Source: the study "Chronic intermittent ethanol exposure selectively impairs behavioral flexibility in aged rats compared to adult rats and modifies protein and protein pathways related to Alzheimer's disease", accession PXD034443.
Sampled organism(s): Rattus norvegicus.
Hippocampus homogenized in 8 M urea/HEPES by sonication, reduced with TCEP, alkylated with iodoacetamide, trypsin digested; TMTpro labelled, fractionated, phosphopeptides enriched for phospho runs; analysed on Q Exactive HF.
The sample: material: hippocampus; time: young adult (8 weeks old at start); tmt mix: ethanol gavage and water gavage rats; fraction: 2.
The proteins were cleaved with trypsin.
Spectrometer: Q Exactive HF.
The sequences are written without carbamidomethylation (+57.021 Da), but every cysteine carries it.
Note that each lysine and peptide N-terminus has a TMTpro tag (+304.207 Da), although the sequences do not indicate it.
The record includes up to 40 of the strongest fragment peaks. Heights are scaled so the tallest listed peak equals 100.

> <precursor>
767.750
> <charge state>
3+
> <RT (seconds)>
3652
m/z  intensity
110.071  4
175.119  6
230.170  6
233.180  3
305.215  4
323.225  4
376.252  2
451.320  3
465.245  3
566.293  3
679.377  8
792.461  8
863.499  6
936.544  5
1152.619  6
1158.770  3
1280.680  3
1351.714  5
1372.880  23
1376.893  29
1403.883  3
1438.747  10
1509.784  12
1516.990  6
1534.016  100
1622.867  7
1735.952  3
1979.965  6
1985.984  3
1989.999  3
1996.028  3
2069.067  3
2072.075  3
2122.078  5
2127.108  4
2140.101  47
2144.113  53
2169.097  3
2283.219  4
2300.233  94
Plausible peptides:
* CTLLASAQSEAEKER (prob. 99%)
Chemical formula: C84[13C]14H167N23[15N]4O33S | Explained intensity: 19% | Cleavages seen: 10 of 14
Fragment ions:
175.119  y1
305.215  whole tag
465.245  b1
566.293  b2
679.377  b3
792.461  b4
863.499  b5
936.544  y5
1152.619  y7
1280.680  y8
1351.714  y9
1438.747  y10
1509.784  y11
1622.867  y12
1735.952  y13
2127.108  b14